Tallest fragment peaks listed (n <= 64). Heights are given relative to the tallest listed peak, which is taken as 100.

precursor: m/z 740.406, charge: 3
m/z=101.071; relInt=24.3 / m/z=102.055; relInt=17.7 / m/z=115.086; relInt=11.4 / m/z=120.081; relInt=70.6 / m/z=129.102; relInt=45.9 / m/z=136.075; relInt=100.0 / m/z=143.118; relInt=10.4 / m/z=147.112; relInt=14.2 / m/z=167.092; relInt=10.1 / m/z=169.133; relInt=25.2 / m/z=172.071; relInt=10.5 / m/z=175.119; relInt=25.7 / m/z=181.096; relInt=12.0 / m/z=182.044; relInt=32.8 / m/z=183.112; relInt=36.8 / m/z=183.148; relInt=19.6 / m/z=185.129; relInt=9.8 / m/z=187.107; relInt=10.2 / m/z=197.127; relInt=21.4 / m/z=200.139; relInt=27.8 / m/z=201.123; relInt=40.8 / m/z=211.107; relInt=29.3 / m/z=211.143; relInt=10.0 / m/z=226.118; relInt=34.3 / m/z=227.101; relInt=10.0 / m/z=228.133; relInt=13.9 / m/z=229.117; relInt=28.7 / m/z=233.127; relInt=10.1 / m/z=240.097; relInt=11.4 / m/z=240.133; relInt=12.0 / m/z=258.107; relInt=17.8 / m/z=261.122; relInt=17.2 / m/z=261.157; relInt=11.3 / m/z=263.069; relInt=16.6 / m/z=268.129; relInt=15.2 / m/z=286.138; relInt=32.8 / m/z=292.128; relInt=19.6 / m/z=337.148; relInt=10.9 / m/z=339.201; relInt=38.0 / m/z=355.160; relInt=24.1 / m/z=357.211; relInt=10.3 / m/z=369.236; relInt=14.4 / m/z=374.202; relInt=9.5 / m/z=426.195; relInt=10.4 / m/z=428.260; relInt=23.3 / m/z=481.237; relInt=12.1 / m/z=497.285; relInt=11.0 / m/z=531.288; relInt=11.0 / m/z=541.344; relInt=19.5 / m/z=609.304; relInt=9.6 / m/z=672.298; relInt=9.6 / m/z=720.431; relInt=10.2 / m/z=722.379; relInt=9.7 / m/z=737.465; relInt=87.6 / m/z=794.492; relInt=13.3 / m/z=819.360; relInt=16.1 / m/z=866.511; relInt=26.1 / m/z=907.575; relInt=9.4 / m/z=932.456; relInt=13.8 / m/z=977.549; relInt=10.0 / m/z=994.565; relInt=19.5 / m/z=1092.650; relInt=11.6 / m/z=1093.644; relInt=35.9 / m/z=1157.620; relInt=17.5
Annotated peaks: a1 at 101.071; E immonium at 102.055; F immonium at 120.081; y1-H2O at 129.102; y1 at 147.112; y2-NH3 at 187.107; a2 at 200.139; b2-NH3 at 211.107; b2 at 228.133; b3-NH3 at 268.129; b5-NH3 at 481.237; y4 at 497.285; b6-H2O at 609.304; b7-H2O at 722.379; y7 at 794.492; y8 at 907.575
Possible sequences: {"QVGNVELPQEAFLAILH(+57.02)VGK": "35%"}
Neutral mass: 2218.196 Da

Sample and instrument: Protease: trypsin. Run on Q Exactive HF, fragmented with HCD.